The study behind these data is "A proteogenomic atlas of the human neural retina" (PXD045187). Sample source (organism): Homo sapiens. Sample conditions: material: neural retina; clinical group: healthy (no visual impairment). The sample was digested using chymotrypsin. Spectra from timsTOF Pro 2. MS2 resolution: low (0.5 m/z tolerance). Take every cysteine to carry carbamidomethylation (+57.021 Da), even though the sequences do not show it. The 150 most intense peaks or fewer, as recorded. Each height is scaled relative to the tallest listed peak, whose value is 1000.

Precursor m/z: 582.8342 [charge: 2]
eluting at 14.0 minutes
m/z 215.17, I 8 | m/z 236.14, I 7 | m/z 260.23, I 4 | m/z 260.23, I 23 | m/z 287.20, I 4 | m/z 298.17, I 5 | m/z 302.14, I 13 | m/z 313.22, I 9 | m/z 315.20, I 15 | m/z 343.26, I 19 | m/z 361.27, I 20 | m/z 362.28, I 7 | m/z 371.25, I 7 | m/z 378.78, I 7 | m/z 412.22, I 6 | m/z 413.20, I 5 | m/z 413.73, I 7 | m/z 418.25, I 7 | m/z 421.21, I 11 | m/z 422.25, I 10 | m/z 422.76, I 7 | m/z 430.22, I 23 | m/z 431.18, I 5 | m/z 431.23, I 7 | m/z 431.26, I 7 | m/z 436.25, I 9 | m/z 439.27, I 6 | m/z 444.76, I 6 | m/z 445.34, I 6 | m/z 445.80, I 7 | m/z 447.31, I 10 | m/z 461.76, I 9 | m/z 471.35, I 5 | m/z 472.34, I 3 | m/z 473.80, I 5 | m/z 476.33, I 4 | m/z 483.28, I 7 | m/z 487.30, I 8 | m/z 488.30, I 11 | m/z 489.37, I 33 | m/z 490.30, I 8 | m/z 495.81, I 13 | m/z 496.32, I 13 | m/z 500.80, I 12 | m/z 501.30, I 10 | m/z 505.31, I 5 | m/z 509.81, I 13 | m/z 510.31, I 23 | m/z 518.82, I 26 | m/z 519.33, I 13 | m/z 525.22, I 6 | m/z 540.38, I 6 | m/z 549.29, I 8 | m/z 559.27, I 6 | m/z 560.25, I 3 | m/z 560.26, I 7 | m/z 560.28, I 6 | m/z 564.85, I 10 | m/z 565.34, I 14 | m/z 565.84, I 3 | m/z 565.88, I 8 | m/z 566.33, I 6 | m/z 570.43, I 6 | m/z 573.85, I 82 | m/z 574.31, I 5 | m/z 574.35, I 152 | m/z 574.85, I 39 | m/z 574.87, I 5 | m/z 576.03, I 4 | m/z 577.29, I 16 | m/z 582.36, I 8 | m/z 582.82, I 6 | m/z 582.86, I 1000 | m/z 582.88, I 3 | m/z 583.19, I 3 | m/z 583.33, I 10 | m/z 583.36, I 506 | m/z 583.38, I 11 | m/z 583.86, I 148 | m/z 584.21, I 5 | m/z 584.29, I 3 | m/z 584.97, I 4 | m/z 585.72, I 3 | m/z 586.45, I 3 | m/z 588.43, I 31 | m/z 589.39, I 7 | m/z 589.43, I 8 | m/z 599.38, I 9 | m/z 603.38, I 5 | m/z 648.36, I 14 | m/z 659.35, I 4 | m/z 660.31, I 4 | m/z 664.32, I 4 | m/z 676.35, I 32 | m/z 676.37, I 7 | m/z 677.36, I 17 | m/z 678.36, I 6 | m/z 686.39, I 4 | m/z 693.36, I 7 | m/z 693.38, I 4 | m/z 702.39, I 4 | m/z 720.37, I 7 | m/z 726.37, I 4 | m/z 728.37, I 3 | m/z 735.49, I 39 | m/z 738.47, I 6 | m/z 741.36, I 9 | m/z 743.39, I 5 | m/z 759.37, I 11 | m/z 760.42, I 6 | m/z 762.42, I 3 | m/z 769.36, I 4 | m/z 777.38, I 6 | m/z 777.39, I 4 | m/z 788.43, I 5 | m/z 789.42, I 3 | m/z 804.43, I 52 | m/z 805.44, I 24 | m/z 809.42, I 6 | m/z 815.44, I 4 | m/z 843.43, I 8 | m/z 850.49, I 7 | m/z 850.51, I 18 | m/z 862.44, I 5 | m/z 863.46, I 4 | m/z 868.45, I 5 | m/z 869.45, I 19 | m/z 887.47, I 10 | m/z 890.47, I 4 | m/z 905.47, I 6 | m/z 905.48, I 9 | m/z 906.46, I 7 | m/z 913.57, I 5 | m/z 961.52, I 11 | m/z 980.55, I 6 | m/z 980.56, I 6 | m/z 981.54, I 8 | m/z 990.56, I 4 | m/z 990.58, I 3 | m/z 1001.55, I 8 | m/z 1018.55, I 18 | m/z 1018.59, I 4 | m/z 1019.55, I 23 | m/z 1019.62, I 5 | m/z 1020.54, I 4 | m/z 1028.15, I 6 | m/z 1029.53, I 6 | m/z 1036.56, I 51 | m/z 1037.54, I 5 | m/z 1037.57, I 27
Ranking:
* KGEDFVKTLK [0.90]
Mods: none | Formula: C53H89N13O16 | Calculated monoisotopic mass: 1163.6550 Da | Precursor error: -1.0 ppm | Matched intensity: 20% | Cleavages seen: 8 of 9 | Stretches of unproven order: G2-E3
Interpreted peaks: precursor-H2O++ 573.85, b7 804.43, y9 1036.56, y6 735.49, y4 489.37, b6 676.35, y5 588.43, y9++ 518.82, b7 isotope 805.44, b4 430.22, y2 260.23, y9-NH3 1019.55, y3 361.27, y3-H2O 343.26, b9 1018.55, y7 850.51, b5 577.29, b3 315.20, a6 648.36, y8-H2O 961.52, b8-H2O 887.47, b8 905.48, b9-NH3 1001.55, y4 isotope 490.30, y5 isotope 589.39, b5-NH3 560.26, b4-H2O 412.22, y5-H2O 570.43, b5-H2O 559.27, y9 isotope 1037.54, y4-H2O 471.35, b3-NH3 298.17, b4 isotope 431.18, b6-NH3 659.35, a3 287.20